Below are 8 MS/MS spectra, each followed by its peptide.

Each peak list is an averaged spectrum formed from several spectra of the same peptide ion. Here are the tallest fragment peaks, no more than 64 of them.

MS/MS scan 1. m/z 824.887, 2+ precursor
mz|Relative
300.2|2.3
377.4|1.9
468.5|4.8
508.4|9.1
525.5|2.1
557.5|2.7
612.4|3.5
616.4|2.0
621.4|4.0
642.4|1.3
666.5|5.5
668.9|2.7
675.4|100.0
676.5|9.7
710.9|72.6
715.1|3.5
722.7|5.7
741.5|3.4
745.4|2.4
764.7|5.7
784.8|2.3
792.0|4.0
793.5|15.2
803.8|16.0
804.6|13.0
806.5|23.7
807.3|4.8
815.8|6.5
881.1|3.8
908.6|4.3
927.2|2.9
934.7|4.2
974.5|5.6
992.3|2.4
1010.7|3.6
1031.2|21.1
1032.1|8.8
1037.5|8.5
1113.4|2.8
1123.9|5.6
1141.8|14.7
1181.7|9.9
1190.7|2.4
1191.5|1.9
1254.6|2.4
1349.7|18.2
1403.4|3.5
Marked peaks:
300.2,b3
377.4,y3
468.5,b5
508.4,y4
525.5,b6
612.4,b7
621.4,y5
675.4,y13++
710.9,y14++
722.7,y6
741.5,b8
793.5,y7
908.6,y8
1010.7,b11-H2O
1037.5,y9
1141.8,b12
1181.7,y11
1254.6,b13-H2O
1349.7,y13
Leading candidate: VEAPAGSEDATLMMAR (0.99)
Modified residues: none; Chemical formula: C67H113N19O25S2; Cleavages seen: 11 of 15; Protein match: p-aminobenzoyl-glutamate hydrolase subunit A (abgA, P77357)

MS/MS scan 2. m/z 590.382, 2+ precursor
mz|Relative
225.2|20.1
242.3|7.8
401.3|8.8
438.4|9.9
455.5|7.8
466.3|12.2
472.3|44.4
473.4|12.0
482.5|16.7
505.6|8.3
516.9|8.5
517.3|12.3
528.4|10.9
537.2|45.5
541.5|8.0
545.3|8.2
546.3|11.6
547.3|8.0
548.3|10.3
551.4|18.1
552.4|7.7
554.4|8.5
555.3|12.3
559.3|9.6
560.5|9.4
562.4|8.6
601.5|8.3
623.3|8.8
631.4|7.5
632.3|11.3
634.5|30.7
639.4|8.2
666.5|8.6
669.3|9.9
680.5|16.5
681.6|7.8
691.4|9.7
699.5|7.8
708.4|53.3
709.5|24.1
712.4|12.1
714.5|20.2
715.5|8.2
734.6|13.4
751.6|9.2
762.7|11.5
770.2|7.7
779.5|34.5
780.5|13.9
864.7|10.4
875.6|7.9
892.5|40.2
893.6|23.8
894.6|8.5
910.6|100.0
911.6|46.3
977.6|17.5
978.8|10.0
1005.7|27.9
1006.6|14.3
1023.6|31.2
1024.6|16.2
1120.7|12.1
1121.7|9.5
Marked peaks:
242.3,a2
401.3,y3
466.3,b4
472.3,y4
473.4,y4 iso1
551.4,a5
562.4,b5-NH3
601.5,y5
691.4,b6-NH3
708.4,b6
709.5,b6 iso1
714.5,y6
715.5,y6 iso1
779.5,b7
780.5,b7 iso1
875.6,b8-NH3
892.5,b8
893.6,b8 iso1
910.6,y8
911.6,y8 iso1
977.6,a9
1005.7,b9
1023.6,y9
1024.6,y9 iso1
Leading candidate: RIPVIEALLR (0.99)
Modified residues: none; Chemical formula: C54H98N16O13; Cleavages seen: 8 of 9; Protein match: Shikimate transporter (shiA, P76350)

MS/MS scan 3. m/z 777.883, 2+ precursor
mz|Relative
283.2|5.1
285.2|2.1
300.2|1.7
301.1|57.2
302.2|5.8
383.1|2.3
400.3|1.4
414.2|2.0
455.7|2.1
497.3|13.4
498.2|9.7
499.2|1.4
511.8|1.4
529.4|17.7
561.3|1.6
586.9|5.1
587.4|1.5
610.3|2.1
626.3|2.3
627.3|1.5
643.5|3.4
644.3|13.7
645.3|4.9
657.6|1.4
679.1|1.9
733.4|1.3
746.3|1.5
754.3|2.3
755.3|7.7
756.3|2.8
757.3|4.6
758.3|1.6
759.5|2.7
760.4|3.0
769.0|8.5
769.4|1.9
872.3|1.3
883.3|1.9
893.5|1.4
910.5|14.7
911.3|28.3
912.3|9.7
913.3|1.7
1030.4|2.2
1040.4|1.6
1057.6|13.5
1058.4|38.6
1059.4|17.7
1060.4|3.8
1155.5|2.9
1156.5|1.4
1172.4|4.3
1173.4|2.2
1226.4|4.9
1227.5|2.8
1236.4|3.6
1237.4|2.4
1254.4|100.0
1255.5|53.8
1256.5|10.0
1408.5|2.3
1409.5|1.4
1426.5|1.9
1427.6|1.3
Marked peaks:
283.2,y3-H2O
301.1,y3
383.1,b4
455.7,y8++
497.3,y5
498.2,b5
499.2,b5 iso1
529.4,y9++
586.9,y10++
626.3,y6-H2O
643.5,y11++
644.3,y6
754.3,a7
755.3,y7-H2O
769.0,parent-H2O++
910.5,y8
911.3,b8
912.3,b8 iso1
1030.4,a9
1057.6,y9
1058.4,b9
1059.4,b9 iso1
1172.4,y10
1173.4,y10 iso1
1236.4,b11-H2O
1254.4,b11
1255.5,b11 iso1
1408.5,b13
1409.5,b13 iso1
Leading candidate: Q[Gln->pyro-Glu]SALDFHEFPVPGK (0.99)
Modified residues: cyclisation to pyroglutamate on Q1; Chemical formula: C73H103N17O21; Cleavages seen: 8 of 13; Protein match: NADP-dependent malic enzyme (maeB, P76558)

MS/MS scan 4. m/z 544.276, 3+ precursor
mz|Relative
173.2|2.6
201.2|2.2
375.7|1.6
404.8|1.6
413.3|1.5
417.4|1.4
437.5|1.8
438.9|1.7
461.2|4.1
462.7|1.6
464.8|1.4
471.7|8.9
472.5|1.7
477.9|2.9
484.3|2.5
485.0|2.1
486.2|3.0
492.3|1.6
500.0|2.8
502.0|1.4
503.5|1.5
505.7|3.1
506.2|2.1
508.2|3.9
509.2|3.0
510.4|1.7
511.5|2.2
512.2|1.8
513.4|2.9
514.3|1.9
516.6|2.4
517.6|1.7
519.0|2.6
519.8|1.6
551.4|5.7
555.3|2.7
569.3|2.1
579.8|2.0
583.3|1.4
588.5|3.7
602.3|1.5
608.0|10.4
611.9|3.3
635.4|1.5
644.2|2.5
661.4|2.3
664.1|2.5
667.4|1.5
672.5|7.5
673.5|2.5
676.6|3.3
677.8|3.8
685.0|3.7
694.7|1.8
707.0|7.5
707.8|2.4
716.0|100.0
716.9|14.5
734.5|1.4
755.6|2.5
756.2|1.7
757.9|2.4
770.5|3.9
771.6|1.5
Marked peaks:
173.2,a2
201.2,b2
471.7,y12-H2O+++
569.3,y5
608.0,y10++
672.5,y11++
716.0,y12++
Leading candidate: SLSELFM[Oxidation]THPPLDK (0.99)
Modified residues: oxidation on M7; Chemical formula: C73H115N17O23S; Cleavages seen: 4 of 13; Protein match: Protease HtpX (htpX, P23894)

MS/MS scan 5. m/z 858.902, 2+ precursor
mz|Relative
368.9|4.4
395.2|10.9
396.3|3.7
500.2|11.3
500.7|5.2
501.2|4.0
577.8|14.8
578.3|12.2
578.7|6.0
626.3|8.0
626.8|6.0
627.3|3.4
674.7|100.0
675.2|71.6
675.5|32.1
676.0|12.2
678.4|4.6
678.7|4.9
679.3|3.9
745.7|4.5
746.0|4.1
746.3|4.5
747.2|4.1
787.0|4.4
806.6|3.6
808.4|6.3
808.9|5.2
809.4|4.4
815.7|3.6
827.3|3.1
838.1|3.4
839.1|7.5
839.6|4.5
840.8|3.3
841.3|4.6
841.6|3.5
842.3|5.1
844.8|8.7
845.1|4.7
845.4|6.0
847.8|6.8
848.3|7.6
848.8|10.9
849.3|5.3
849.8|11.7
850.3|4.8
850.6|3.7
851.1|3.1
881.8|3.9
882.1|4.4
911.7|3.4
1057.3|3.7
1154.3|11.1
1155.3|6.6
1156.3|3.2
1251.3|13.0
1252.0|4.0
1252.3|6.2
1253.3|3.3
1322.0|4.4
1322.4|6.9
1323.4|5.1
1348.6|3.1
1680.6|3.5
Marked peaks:
368.9,b4
395.2,y3
396.3,y3 iso1
577.8,y10++
626.3,y11++
674.7,y12++
745.7,y14++
849.8,parent-H2O++
1057.3,y9
1154.3,y10
1155.3,y10 iso1
1251.3,y11
1322.4,b13
1323.4,b13 iso1
1348.6,y12
Leading candidate: Q[Gln->pyro-Glu]DAAPPPPHAIEDGYR (0.90)
Modified residues: cyclisation to pyroglutamate on Q1; Chemical formula: C76H109N21O25; Cleavages seen: 6 of 15; Protein match: Uncharacterized protein YdeI (ydeI, P31130)

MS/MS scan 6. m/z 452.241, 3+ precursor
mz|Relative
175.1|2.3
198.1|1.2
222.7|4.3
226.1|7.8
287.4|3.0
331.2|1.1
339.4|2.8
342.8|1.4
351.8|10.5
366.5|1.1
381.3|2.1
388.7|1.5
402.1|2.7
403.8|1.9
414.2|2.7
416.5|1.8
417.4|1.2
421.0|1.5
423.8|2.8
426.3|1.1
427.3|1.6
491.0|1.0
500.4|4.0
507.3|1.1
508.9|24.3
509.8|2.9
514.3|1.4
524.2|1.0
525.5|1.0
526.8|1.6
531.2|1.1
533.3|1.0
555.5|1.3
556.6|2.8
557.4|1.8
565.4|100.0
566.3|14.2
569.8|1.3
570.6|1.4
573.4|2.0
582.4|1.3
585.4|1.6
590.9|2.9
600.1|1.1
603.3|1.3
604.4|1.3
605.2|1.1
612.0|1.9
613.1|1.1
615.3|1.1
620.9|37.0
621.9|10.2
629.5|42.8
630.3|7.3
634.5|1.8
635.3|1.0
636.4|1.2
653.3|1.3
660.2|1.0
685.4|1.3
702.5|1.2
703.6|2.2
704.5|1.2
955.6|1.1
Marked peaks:
175.1,y1
222.7,y3++
226.1,b2
287.4,y4++
339.4,b3
351.8,y5++
508.9,y8++
565.4,y9++
590.9,b10++
629.5,y10++
Leading candidate: PQINAEEEIRR (0.99)
Modified residues: none; Chemical formula: C56H95N19O20; Cleavages seen: 7 of 10; Protein match: NH(3)-dependent NAD(+) synthetase (nadE, P18843)

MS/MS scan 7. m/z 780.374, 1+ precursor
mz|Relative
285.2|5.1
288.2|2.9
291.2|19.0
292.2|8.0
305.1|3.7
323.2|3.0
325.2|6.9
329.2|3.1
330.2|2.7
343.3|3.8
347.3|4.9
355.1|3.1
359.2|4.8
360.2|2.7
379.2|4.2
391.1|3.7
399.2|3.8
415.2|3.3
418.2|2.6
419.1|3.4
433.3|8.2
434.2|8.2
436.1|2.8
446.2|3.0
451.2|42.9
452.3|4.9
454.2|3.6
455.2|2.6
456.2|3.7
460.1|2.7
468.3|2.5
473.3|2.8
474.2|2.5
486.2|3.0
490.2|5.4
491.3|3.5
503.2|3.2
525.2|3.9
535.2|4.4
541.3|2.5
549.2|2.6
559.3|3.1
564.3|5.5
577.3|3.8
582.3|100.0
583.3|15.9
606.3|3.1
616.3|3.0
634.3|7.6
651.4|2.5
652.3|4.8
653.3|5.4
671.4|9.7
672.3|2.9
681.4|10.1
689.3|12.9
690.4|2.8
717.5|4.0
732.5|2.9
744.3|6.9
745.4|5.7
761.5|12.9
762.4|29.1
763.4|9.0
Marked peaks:
291.2,y3
433.3,y4-H2O
451.2,y4
452.3,y4 iso1
582.3,y5
583.3,y5 iso1
681.4,y6
762.4,parent-H2O
Leading candidate: VVMC[Carbamidomethyl]SGK (0.99)
Modified residues: carbamidomethylation on C4; Chemical formula: C31H57N9O10S2; Cleavages seen: 4 of 6; Protein match: 2-oxoglutarate dehydrogenase E1 component (sucA, P0AFG3)

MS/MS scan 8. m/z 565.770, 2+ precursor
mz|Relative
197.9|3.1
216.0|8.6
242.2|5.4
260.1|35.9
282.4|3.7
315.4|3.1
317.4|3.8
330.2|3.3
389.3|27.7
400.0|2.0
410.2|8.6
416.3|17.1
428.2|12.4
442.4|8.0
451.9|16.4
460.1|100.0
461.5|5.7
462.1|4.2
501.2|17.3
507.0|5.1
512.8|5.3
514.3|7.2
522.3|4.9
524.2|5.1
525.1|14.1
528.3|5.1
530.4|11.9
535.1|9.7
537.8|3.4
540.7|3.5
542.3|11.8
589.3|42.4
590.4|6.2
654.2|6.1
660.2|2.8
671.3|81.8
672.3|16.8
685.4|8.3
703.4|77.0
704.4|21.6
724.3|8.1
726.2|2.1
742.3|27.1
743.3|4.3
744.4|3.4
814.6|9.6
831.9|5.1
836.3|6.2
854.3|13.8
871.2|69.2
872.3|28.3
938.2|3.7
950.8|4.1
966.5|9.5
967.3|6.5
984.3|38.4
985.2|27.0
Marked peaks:
242.2,y2-H2O
260.1,y2
389.3,y3
410.2,b4-H2O
416.3,y7++
428.2,b4
442.4,y4-H2O
460.1,y4 or y8++
514.3,a5
524.2,b5-H2O
525.1,b5-NH3
542.3,b5
589.3,y5
590.4,y5 iso1
654.2,b6-NH3
671.3,b6
672.3,b6 iso1
685.4,y6-H2O
703.4,y6
704.4,y6 iso1
724.3,b7-H2O
742.3,b7
743.3,b7 iso1
854.3,b8-NH3
871.2,b8
872.3,b8 iso1
966.5,b9-H2O
984.3,b9
985.2,b9 iso1
Leading candidate: Q[Gln->pyro-Glu]TSQNEAELK (0.99)
Modified residues: cyclisation to pyroglutamate on Q1; Chemical formula: C46H75N13O20; Cleavages seen: 7 of 9; Protein match: Nicotinamide riboside transporter PnuC (pnuC, P0AFK2)

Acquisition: In terms of species, the sample is from Escherichia coli. Fragmentation mode: CID. Fragments were measured at unit resolution, so match them within 0.5 m/z.